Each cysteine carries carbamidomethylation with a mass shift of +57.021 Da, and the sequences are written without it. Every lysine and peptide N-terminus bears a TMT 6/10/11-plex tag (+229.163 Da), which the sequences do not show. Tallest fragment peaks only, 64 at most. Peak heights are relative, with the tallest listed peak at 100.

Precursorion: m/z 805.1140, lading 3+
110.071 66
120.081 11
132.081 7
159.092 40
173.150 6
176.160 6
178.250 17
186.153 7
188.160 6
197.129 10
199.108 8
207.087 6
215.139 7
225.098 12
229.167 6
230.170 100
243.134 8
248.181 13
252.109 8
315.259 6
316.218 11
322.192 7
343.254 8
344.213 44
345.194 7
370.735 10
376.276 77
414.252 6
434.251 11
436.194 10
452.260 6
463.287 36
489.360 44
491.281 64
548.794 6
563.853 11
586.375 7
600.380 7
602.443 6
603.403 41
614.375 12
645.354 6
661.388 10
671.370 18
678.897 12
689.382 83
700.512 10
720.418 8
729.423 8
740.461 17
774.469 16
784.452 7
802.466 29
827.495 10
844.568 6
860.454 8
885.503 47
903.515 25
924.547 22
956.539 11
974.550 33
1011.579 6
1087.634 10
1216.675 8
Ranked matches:
1. NFPTITALEWSPSHNLK 0.99
Calculated monoisotopic mass: 2412.3207 Da
Error: -0.2 ppm
Explained intensity: 82%
Cleavages seen: 15 of 16
Measured neutral mass: 2412.320 Da
Fragment assignments: 110.071 [Imm-H] | 120.081 [Imm-F] | 159.092 [Imm-W] | 197.129 [int(TI-H2O)] | 199.108 [int(PT)] | 207.087 [int(SH-H2O)] | 215.139 [int(TI)] | 225.098 [int(SH)] | 230.170 [tag ion] | 243.134 [int(LE)] | 252.109 [int(HN)] | 316.218 [a1] | 344.213 [b1] | 370.735 [y4++] | 376.276 [y1] | 414.252 [y5++] | 436.194 [int(PSHN)] | 463.287 [a2] | 489.360 [y2] | 491.281 [b2] | 586.375 [y3-NH3] | 603.403 [y3] | 661.388 [a4] | 671.370 [b4-H2O] | 689.382 [b4] | 740.461 [y4] | 774.469 [a5] | 784.452 [b5-H2O] | 802.466 [b5] | 827.495 [y5] | 885.503 [b6-H2O] | 903.515 [b6] | 924.547 [y6] | 956.539 [b7-H2O] | 974.550 [b7] | 1011.579 [y7] | 1087.634 [b8] | 1216.675 [b9]

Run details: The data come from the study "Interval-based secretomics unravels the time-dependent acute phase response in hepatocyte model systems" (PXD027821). The biological source of the sample is Homo sapiens. Secretomes dried, processed by SP3, digested with trypsin/LysC, TMT-labelled, pooled, high-pH reversed-phase fractionated into 8 fractions; nanoLC C18 50 cm, DDA on Q Exactive Plus or Orbitrap Fusion Lumos. Experimental condition: material: secretome (cell culture supernatant). The protease here was trypsin.